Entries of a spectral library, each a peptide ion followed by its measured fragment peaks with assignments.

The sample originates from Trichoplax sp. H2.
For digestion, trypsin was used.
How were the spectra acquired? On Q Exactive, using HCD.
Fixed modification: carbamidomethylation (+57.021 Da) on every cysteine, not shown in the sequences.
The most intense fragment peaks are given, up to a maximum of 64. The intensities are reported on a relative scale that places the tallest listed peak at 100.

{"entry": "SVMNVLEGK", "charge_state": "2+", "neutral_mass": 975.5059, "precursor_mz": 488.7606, "peaks": [[70.066, 38], [72.081, 100, "immonium V"], [72.086, 2], [74.061, 8], [84.045, 13, "immonium E-H2O"], [84.081, 33, "immonium K-NH3"], [86.097, 100, "immonium L/I"], [87.055, 9, "immonium N"], [96.758, 5], [101.071, 6], [102.055, 7, "immonium E"], [104.053, 15, "immonium M"], [110.071, 6], [112.087, 2], [114.091, 3], [120.081, 34], [129.102, 39, "y1-H2O+"], [130.086, 9, "y1-NH3+"], [136.075, 10], [143.118, 17], [147.113, 16, "y1+"], [157.133, 6], [159.099, 2], [159.113, 73, "a2+"], [169.133, 5], [171.113, 11], [173.128, 5], [175.119, 11], [183.112, 2], [183.149, 2], [185.164, 6, "int(VL-CO)"], [186.124, 3, "y2-H2O+"], [187.108, 21, "b2+"], [197.128, 8], [200.139, 2], [201.123, 5], [204.134, 12, "y2+"], [211.143, 2], [213.159, 3, "int(VL)"], [214.118, 2, "int(NV)"], [215.139, 2], [226.119, 5], [228.134, 3], [240.133, 2], [244.128, 2], [246.090, 6, "int(MN)"], [261.155, 9], [284.677, 2], [315.168, 4, "y3-H2O+"], [333.175, 2, "y3+"], [345.157, 3, "int(VMN)"], [400.983, 6], [418.999, 2], [426.272, 2], [430.246, 5], [432.742, 7], [446.260, 7, "y4+"], [517.272, 7], [545.326, 5, "y5+"], [560.299, 2], [588.307, 6], [659.369, 6, "y6+"], [668.362, 5], [790.414, 9, "y7+"]]}
Assignment confidence: 0.99